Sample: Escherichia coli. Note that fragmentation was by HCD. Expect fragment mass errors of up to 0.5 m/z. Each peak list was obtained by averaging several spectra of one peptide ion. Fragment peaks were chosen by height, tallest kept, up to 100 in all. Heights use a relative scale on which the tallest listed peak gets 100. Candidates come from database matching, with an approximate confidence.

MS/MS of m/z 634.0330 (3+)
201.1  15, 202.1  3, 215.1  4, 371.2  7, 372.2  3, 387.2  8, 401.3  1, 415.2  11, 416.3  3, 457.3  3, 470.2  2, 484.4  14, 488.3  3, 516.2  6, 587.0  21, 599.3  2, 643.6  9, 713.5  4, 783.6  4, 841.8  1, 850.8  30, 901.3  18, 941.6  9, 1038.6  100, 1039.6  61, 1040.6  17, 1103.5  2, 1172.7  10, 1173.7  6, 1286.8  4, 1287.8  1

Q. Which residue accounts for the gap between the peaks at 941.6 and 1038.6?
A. The gap is 97.0, which matches proline (P), residue mass 97.1.

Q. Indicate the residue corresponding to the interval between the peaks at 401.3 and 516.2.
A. The two peaks differ by 114.9; this matches aspartate (D), residue mass 115.0.

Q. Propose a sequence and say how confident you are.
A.
#1 VTAEDVL(+6)KPGTADILVPR	99%

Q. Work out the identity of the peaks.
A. 1038.6 (y10); 1039.6 (y10 iso1); 850.8 (y16(2+)); 901.3 (y17(2+)); 201.1 (b2); 484.4 (y4); 643.6 (y12(2+) or b13-H2O(2+)); 941.6 (y9); 371.2 (y3); 516.2 (b5); 783.6 (y7); 488.3 (a5); 401.3 (b4)

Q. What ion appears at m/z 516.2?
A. m/z 516.2 is labelled b5, which refers to the first 5 residues (VTAED), charge 1+.